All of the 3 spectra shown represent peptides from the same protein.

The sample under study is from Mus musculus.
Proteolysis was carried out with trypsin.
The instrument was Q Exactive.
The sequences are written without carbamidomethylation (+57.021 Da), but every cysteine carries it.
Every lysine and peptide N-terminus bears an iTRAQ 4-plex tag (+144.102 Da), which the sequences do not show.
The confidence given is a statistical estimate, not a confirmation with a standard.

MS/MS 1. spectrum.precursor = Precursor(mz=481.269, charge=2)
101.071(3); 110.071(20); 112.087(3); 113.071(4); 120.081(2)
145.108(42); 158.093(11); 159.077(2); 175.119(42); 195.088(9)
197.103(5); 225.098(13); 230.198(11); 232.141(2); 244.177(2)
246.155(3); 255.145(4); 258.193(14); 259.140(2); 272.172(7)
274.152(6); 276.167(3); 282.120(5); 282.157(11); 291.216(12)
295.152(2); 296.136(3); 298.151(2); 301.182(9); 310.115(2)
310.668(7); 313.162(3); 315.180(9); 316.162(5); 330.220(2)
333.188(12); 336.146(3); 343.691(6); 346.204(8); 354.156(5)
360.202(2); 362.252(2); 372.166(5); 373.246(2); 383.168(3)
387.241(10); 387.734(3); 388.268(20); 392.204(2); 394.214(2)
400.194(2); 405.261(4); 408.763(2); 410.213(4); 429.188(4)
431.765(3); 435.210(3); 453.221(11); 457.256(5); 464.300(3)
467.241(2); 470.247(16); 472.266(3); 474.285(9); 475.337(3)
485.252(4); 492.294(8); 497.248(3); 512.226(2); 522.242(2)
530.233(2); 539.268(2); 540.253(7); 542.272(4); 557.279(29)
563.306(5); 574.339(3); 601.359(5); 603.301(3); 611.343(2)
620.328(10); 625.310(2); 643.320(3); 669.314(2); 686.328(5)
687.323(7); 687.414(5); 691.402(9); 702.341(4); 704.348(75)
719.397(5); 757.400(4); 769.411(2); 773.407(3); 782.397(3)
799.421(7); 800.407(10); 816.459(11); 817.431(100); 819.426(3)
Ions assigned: 175.119 y1 +R, 276.167 y2 +T, 333.188 y3 +G, 470.247 y4 +H, 557.279 y5 +S, 704.348 y6 +F, 258.193 b1 +L, 405.261 b2 +F, 492.294 b3 +S, 315.180 b4^2+ +H, 343.691 b5^2+ +G, 394.214 b6^2+ +T, 158.093 y1-NH3, 259.140 y2-NH3, 316.162 y3-NH3, 453.221 y4-NH3, 539.268 y5-H2O, 540.253 y5-NH3, 687.323 y6-NH3, 474.285 b3-H2O, 611.343 b4-H2O, 769.411 b6-H2O, 230.198 a1, 464.300 a3, 472.266 parent-H2O^2+, 159.077 internal GT, 195.088 internal HG, 197.103 internal SH-CO, 225.098 internal SH, 282.120 internal SHG, 296.136 internal HGT, 354.156 internal FSH-H2O, 372.166 internal FSH, 383.168 internal SHGT, 429.188 internal FSHG, 110.071 immonium H, 112.087 immonium R-NH3, 120.081 immonium F, 145.108 cleaved tag
Candidate peptides:
1. LFSHGTR | 0.99

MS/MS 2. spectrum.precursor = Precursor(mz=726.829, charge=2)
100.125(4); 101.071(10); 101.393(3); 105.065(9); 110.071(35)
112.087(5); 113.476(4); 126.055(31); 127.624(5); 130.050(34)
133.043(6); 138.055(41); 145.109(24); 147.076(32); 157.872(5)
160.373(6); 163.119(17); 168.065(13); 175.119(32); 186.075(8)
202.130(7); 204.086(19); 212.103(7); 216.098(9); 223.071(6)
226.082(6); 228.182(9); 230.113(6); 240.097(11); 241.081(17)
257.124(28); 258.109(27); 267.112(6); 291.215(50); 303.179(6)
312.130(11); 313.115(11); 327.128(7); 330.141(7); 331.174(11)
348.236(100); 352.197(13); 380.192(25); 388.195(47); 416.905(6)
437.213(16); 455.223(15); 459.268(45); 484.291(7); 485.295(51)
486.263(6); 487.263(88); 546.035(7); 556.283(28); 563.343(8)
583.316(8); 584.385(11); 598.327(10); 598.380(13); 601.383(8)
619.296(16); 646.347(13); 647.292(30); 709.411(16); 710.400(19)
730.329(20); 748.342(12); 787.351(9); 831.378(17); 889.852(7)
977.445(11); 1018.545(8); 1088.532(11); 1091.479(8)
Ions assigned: 147.076 y1 +Q, 202.130 b1 +G, 331.174 b2 +E, 388.195 b3 +G, 487.263 b4 +V, 647.292 b5 +C, 748.342 b6 +T, 977.445 b8 +TQ, 1091.479 b9 +N, 130.050 y1-NH3, 257.124 y2-H2O, 258.109 y2-NH3, 730.329 b6-H2O, 831.378 b7-H2O, 303.179 a2, 459.268 a4, 619.296 a5, 312.130 internal QNS-H2O, 330.141 internal QNS, 101.071 immonium Q, 133.043 immonium C(cam), 145.109 cleaved tag
Candidate peptides:
1. GEGVCTTQNSQQ | 0.99

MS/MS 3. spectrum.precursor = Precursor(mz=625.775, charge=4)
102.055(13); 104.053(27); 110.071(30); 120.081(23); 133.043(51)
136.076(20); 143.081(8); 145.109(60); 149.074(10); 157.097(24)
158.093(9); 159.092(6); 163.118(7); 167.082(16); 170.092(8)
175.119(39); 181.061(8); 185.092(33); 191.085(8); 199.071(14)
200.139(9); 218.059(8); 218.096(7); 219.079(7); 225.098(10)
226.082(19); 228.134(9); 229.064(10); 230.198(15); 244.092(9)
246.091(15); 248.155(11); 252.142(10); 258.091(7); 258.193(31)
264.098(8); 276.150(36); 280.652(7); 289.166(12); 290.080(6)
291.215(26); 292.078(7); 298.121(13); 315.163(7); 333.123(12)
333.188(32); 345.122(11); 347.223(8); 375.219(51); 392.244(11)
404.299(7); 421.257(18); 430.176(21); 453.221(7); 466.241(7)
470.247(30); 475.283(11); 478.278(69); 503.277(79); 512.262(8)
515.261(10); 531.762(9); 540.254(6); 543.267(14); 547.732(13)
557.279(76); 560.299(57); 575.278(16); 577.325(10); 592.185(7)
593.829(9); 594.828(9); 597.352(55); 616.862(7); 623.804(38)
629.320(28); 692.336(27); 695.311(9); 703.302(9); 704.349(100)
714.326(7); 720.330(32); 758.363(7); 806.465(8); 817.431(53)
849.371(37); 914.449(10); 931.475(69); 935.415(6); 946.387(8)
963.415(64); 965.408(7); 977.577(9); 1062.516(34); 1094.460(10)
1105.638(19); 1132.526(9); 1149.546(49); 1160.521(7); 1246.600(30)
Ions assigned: 175.119 y1 +R, 333.188 y3 +GT, 470.247 y4 +H, 557.279 y5 +S, 704.349 y6 +F, 817.431 y7 +L, 931.475 y8 +N, 466.241 y8^2+, 1062.516 y9 +M, 531.762 y9^2+, 1149.546 y10 +S, 575.278 y10^2+, 1246.600 y11 +P, 623.804 y11^2+, 276.150 b1 +M, 375.219 b2 +V, 503.277 b3 +Q, 560.299 b4 +G, 720.330 b5 +C, 849.371 b6 +E, 963.415 b7 +N, 1094.460 b8 +M, 158.093 y1-NH3, 453.221 y4-NH3, 540.254 y5-NH3, 914.449 y8-NH3, 1132.526 y10-NH3, 695.311 y12-NH3^2+, 543.267 b4-NH3, 703.302 b5-NH3, 946.387 b7-NH3, 248.155 a1, 347.223 a2, 475.283 a3, 692.336 a5, 935.415 a7, 157.097 internal PS-CO, 167.082 internal PS-H2O, 185.092 internal PS, 191.085 internal SM-CO, 200.139 internal VQ-CO, 218.059 internal GC, 218.096 internal NM-CO, 219.079 internal SM, 225.098 internal SH, 226.082 internal EN-H2O, 228.134 internal VQ, 244.092 internal EN, 246.091 internal NM, 258.091 internal CP, 290.080 internal CE, 292.078 internal MC, 333.123 internal SMN, 345.122 internal CPS, 430.176 internal PSMN, 102.055 immonium E, 104.053 immonium M, 110.071 immonium H, 120.081 immonium F, 133.043 immonium C(cam), 145.109 cleaved tag
Candidate peptides:
1. MVQGCENMCPSMNLFSHGTR | 0.99

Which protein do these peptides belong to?
Acrosomal protein SP-10 (Acrv1, P50289).

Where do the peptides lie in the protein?
GEGVCTTQNSQQ (201-212), MVQGCENMCPSMNLFSHGTR (227-246), LFSHGTR (240-246).

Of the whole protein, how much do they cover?
Of the 261 residues in the protein, the peptides cover 32, or 12%.